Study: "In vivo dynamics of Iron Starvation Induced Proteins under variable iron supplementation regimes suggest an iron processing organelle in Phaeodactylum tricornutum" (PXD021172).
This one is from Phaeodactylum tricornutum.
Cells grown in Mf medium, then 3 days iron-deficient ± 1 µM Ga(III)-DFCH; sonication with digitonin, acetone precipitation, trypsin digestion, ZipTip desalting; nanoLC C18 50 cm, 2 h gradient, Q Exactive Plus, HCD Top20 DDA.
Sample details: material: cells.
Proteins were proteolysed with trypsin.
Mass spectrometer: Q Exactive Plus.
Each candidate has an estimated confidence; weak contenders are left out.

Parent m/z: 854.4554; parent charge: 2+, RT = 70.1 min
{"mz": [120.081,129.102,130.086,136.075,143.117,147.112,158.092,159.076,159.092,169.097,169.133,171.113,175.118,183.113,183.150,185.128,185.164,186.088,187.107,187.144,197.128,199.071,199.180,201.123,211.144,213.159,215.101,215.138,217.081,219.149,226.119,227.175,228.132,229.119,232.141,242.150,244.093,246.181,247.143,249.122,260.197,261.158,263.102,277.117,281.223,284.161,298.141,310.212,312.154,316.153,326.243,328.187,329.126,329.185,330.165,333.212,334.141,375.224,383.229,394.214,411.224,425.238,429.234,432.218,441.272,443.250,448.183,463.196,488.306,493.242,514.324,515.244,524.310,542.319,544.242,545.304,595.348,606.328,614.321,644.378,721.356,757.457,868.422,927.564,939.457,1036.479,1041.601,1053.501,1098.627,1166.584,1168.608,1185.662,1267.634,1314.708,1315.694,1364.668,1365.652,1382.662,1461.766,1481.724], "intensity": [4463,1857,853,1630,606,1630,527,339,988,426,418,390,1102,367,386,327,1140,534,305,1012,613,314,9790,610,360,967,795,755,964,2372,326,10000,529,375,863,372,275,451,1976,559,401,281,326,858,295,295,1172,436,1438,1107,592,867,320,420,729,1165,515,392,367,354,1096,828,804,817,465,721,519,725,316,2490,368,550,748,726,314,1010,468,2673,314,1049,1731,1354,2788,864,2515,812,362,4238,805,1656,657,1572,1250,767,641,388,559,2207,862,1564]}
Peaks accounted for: 120.081 is imm(F), 129.102 is y1-H2O, 130.086 is y1-NH3, 147.112 is y1, 158.092 is int NA-CO, 169.097 is int SV-H2O, 185.164 is int LV-CO, 186.088 is int NA, 187.107 is int SV, 187.144 is int TL-CO, 197.128 is int TL-H2O, 199.071 is int DT-H2O, 199.180 is a2, 201.123 is int DL-CO, 213.159 is int LV, 215.101 is int VD, 215.138 is int TL, 217.081 is int DT, 227.175 is b2, 228.132 is int LN, 229.119 is int DL, 246.181 is y2, 263.102 is int FD, 312.154 is int DTL-H2O, 326.243 is b3, 328.187 is int LVD, 330.165 is int DTL, 333.212 is y3, 334.141 is int AFD, 429.234 is int LVDT, 441.272 is b4, 448.183 is int NAFD, 493.242 is y4, 514.324 is a5, 524.310 is b5-H2O, 542.319 is b5, 606.328 is y5, 721.356 is y6, 868.422 is y7, 939.457 is y8, 1036.479 is y9-NH3, 1053.501 is y9, 1166.584 is y10, 1267.634 is y11, 1382.662 is y12, 1481.724 is y13
Possible identities:
#1 ILVDTLNAFDLC[+57.0215]SVK (almost certain, 99%)
Modifications: carbamidomethylation on C12
Elemental formula: C76H126N18O24S
Cleavages seen: 13 of 14
Measured neutral mass: 1706.896 Da